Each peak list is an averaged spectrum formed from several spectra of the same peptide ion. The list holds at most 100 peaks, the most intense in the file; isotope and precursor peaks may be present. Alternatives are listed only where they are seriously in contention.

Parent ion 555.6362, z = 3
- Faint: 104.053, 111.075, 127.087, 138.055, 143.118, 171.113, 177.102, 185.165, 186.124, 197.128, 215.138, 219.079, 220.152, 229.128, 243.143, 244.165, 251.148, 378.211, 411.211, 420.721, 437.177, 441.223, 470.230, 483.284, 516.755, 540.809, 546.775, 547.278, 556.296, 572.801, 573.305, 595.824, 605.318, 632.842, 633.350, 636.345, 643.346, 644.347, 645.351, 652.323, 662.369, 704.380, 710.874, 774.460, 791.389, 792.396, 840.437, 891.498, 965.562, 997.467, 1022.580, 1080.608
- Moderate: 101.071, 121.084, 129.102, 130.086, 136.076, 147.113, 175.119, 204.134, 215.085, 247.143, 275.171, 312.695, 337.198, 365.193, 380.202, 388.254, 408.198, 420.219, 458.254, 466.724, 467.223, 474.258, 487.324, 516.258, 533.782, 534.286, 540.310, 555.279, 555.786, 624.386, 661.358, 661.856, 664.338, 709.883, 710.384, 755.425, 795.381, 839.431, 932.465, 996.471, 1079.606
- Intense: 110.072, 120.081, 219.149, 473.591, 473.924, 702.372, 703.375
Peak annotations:
147.113,y1 +K
204.134,y2 +G
275.171,y3 +A
388.254,y4 +I
487.324,y5 +V
244.165,y5++
624.386,y6 +H
312.695,y6++
755.425,y7 +M
378.211,y7++
965.562,y9 +PL
483.284,y9++
1022.580,y10 +G
1079.606,y11 +G
540.310,y11++
632.842,y13++ +GQ
661.358,y14++ +G
709.883,y15++ +P
473.591,y15+++
247.143,b2 +VF
129.102,y1-H2O
130.086,y1-NH3
186.124,y2-H2O
595.824,y12-NH3++
219.149,a2
101.071,imm Q
104.053,imm M
110.072,imm H
120.081,imm F
111.075,imm H 13C
121.084,imm F 13C
220.152,a2 13C
473.924,y15+++ 13C
474.258,y15+++ 13C2
540.809,y11++ 13C
633.350,y13++ 13C
661.856,y14++ 13C
710.384,y15++ 13C
710.874,y15++ 13C2
1080.608,y11 13C
Putative peptide: VFPGGQGGPLMHVIAGK
Certainty: almost certain
PTMs: none | Monoisotopic mass: 1663.8868 Da | Explained intensity: 53% | Cleavages seen: 13 of 16 | Protein match: Serine hydroxymethyltransferase (glyA, P0A825) | Position in protein: 256-272 | Residues whose order the peaks leave open: V1-F2, G5-Q6, P9-L10

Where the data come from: Organism: Escherichia coli. Fragmentation used: HCD.